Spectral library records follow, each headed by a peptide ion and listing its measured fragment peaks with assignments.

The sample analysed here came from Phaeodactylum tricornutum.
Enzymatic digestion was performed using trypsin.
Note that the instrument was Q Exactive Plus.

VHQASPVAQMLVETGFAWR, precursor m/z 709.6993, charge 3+
mass=147.112;height=288
mass=157.133;height=181
mass=158.092;height=96 y1-17
mass=159.091;height=401 imm(W)
mass=161.091;height=162
mass=167.091;height=200
mass=169.132;height=436
mass=171.112;height=184
mass=173.127;height=293
mass=175.118;height=999 y1
mass=177.101;height=241
mass=183.112;height=143
mass=183.148;height=303
mass=185.128;height=94
mass=185.164;height=235
mass=186.122;height=85
mass=187.143;height=154
mass=189.086;height=154
mass=197.127;height=417
mass=199.180;height=366
mass=200.102;height=289
mass=201.122;height=330
mass=204.133;height=83
mass=211.143;height=181
mass=212.102;height=91
mass=213.086;height=150
mass=213.159;height=157
mass=214.154;height=239
mass=215.138;height=214
mass=216.096;height=303
mass=221.127;height=92
mass=226.118;height=220
mass=227.175;height=142
mass=228.133;height=87
mass=229.118;height=188
mass=233.163;height=83
mass=235.106;height=142
mass=237.133;height=156 b2
mass=242.148;height=249
mass=243.133;height=89
mass=244.092;height=147
mass=249.122;height=82
mass=261.157;height=205
mass=288.201;height=215
mass=294.180;height=245
mass=297.154;height=85
mass=301.151;height=168
mass=310.660;height=82 b6^2
mass=361.194;height=147 y2
mass=365.192;height=171 b3
mass=395.712;height=282 b8^2
mass=404.225;height=151
mass=459.740;height=352 b9^2
mass=498.266;height=206
mass=505.248;height=153 b5-18
mass=523.261;height=221 b5
mass=525.258;height=167 b10^2
mass=579.301;height=205 y4
mass=614.396;height=147
mass=636.322;height=336 y5
mass=645.338;height=361
mass=653.398;height=350
mass=655.350;height=169
mass=683.306;height=205
mass=701.441;height=296
mass=719.374;height=425 b7
mass=720.365;height=208
mass=731.882;height=291
mass=732.375;height=171
mass=737.368;height=561 y6
mass=758.441;height=179
mass=760.373;height=413
mass=764.409;height=172
mass=788.416;height=153
mass=790.407;height=245 b8
mass=791.421;height=163
mass=810.404;height=166
mass=816.449;height=91
mass=817.385;height=440
mass=830.441;height=171
mass=830.761;height=193
mass=836.952;height=90
mass=837.444;height=185
mass=848.409;height=217 y7-18
mass=865.456;height=194
mass=866.415;height=752 y7
mass=873.484;height=90
mass=887.495;height=385
mass=918.477;height=495 b9
mass=944.518;height=334
mass=947.481;height=357 y8-18
mass=965.486;height=621 y8
mass=966.477;height=362
mass=1001.548;height=146
mass=1006.522;height=150
mass=1049.515;height=193 b10
mass=1050.525;height=198 b10 13C
mass=1078.569;height=339 y9
mass=1099.048;height=92
mass=1209.600;height=202 y10
ID confidence: very high, 99%

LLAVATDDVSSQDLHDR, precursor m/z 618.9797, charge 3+
mass=129.065;height=38
mass=129.102;height=310
mass=130.086;height=67
mass=131.081;height=42
mass=136.075;height=199
mass=143.117;height=542 internal AV-28
mass=145.096;height=89 internal AT-28
mass=147.112;height=99
mass=155.081;height=95 internal AT-18
mass=157.133;height=93 internal LA-28
mass=158.091;height=62 y1-17
mass=159.076;height=80
mass=159.091;height=54
mass=165.101;height=39
mass=167.092;height=114
mass=169.097;height=41 internal VS-18
mass=171.075;height=56
mass=171.112;height=365 internal AV
mass=172.106;height=67
mass=173.091;height=155 internal AT
mass=175.118;height=391 y1
mass=177.101;height=57
mass=183.148;height=50
mass=185.127;height=113 internal LA
mass=185.164;height=39
mass=186.123;height=47
mass=187.106;height=71 internal VS
mass=189.086;height=61 internal TD-28
mass=197.127;height=46
mass=199.070;height=44 internal TD-18
mass=199.107;height=66
mass=199.179;height=999 a2
mass=200.102;height=53
mass=201.123;height=78
mass=207.112;height=57
mass=215.138;height=38
mass=217.081;height=84 internal TD
mass=226.118;height=46
mass=227.174;height=759 b2
mass=228.133;height=40
mass=242.149;height=138 internal AVA
mass=244.127;height=123
mass=244.164;height=94
mass=258.143;height=48
mass=266.123;height=81
mass=270.106;height=71 internal ATD-18
mass=272.163;height=40
mass=276.132;height=101
mass=284.123;height=63
mass=284.194;height=57 internal LAV
mass=286.137;height=87
mass=288.118;height=43 internal ATD
mass=290.144;height=138 y2
mass=298.211;height=299 b3
mass=318.143;height=54
mass=332.107;height=254 internal TDD
mass=338.180;height=37
mass=383.191;height=40
mass=385.133;height=43
mass=403.141;height=180 internal ATDD
mass=427.202;height=214 y3
mass=456.206;height=41
mass=474.216;height=71
mass=479.220;height=76 y8^2
mass=484.201;height=80
mass=502.209;height=80
mass=506.282;height=45
mass=540.286;height=293 y4
mass=548.320;height=58
mass=573.254;height=39
mass=586.265;height=61 y10^2
mass=603.793;height=64
mass=643.783;height=58 y11^2
mass=655.313;height=192 y5
mass=661.306;height=97
mass=674.343;height=264
mass=685.304;height=43 y12-18^2
mass=694.303;height=103 y12^2
mass=720.820;height=65 y13-18^2
mass=724.367;height=78
mass=725.371;height=82
mass=729.821;height=101 y13^2
mass=766.346;height=42 y6-17
mass=773.412;height=216
mass=779.361;height=46 y14^2
mass=783.373;height=149 y6
mass=784.366;height=40
mass=870.402;height=366 y7
mass=901.470;height=69
mass=908.471;height=62
mass=940.410;height=76 y8-17
mass=950.515;height=45
mass=957.434;height=918 y8
mass=1048.532;height=52
mass=1056.501;height=199 y9
mass=1171.527;height=165 y10
mass=1269.533;height=38 y11-17
mass=1286.557;height=201 y11
mass=1387.610;height=143 y12
mass=1458.640;height=140 y13
ID confidence: very high, 99%

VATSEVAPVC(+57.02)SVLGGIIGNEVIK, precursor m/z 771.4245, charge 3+
mass=159.091;height=84
mass=169.097;height=45 internal AP
mass=169.133;height=192 internal PV-28
mass=171.112;height=278 b2
mass=175.118;height=212
mass=183.112;height=47
mass=183.149;height=53
mass=185.127;height=45
mass=185.164;height=64
mass=187.107;height=59 internal SV
mass=187.143;height=52
mass=197.127;height=74 internal PV
mass=199.180;height=54 internal II-28
mass=201.122;height=175 internal EV-28
mass=211.144;height=48
mass=213.085;height=58
mass=215.102;height=60
mass=215.138;height=51
mass=217.081;height=54 internal SE
mass=227.173;height=48 internal II
mass=228.133;height=200 internal LGG
mass=229.118;height=143 internal EV
mass=230.113;height=49
mass=242.149;height=251
mass=244.092;height=83 internal NE
mass=244.130;height=48
mass=244.164;height=51 a3
mass=258.143;height=48
mass=260.195;height=81 y2
mass=266.147;height=66
mass=270.179;height=54 internal VLG
mass=272.159;height=67 b3
mass=286.138;height=49
mass=300.118;height=49
mass=301.113;height=198 internal GNE
mass=313.222;height=64
mass=329.126;height=59 internal VC(+57.02)S-18
mass=329.164;height=52
mass=341.218;height=79 internal LGGI
mass=343.160;height=73 internal NEV
mass=347.135;height=46 internal VC(+57.02)S
mass=357.158;height=186 internal PVC(+57.02)
mass=359.263;height=52 y3
mass=378.199;height=161
mass=389.167;height=48 internal ATSE
mass=392.179;height=49
mass=393.136;height=47
mass=399.186;height=51
mass=400.181;height=219 internal GNEV
mass=414.194;height=60 internal IGNE
mass=426.183;height=65
mass=427.735;height=79
mass=428.193;height=48 internal APVC(+57.02)
mass=444.190;height=60 internal PVC(+57.02)S
mass=461.229;height=63
mass=468.236;height=52
mass=470.221;height=153 b5-18
mass=488.237;height=284 b5
mass=488.303;height=47 y4
mass=513.263;height=85
mass=515.258;height=52
mass=525.247;height=85
mass=528.233;height=45
mass=541.259;height=70
mass=543.261;height=62 internal PVC(+57.02)SV
mass=559.274;height=175
mass=569.290;height=170 b6-18
mass=574.315;height=69
mass=587.303;height=277 b6
mass=596.288;height=77
mass=602.349;height=146 y5
mass=614.295;height=47
mass=640.325;height=196 b7-18
mass=642.322;height=49
mass=656.335;height=84
mass=658.338;height=416 b7
mass=659.366;height=834 y6
mass=666.348;height=57
mass=685.353;height=62
mass=699.402;height=170
mass=703.357;height=151
mass=727.376;height=65
mass=755.398;height=83 b8
mass=802.406;height=47
mass=804.387;height=55
mass=826.448;height=54
mass=836.455;height=60 b9-18
mass=854.455;height=83 b9
mass=866.422;height=75
mass=885.537;height=59 y8
mass=927.514;height=52
mass=942.561;height=341 y9
mass=969.934;height=49
mass=999.581;height=999 y10
mass=1010.497;height=62
mass=1083.512;height=189 b11-18
mass=1101.519;height=79 b11
mass=1102.536;height=46
mass=1112.659;height=452 y11
mass=1458.825;height=63
ID confidence: very high, 99%

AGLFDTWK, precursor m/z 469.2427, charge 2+
mass=69.070;height=15
mass=69.194;height=19
mass=70.066;height=108
mass=72.081;height=108
mass=74.060;height=22 imm(T)
mass=84.045;height=38
mass=84.081;height=71 imm(K-17)
mass=86.097;height=999 imm(L/I)
mass=101.071;height=68 a2
mass=102.055;height=34
mass=104.053;height=12
mass=110.071;height=42
mass=120.081;height=245 imm(F)
mass=129.066;height=77 b2
mass=129.102;height=148 y1-18
mass=130.086;height=52 y1-17
mass=132.080;height=18
mass=136.075;height=81
mass=143.117;height=90 internal GL-28
mass=147.112;height=99 y1
mass=159.091;height=108 imm(W)
mass=171.112;height=26 internal GL
mass=175.118;height=60
mass=177.101;height=34
mass=187.107;height=12
mass=197.128;height=16
mass=199.180;height=12
mass=201.123;height=13
mass=233.165;height=56
mass=242.149;height=35 b3
mass=260.137;height=31 internal TW-28
mass=263.102;height=33 internal FD
mass=288.134;height=33 internal TW
mass=288.170;height=12
mass=316.165;height=16 y2-17
mass=333.191;height=117 y2
mass=346.139;height=21 internal FDT-18
mass=364.148;height=50 internal FDT
mass=434.239;height=94 y3
mass=531.255;height=12 y4-18
mass=549.264;height=86 y4
mass=634.366;height=15
mass=696.332;height=170 y5
mass=781.427;height=13
mass=809.413;height=21 y6
mass=866.436;height=47 y7
ID confidence: very high, 99%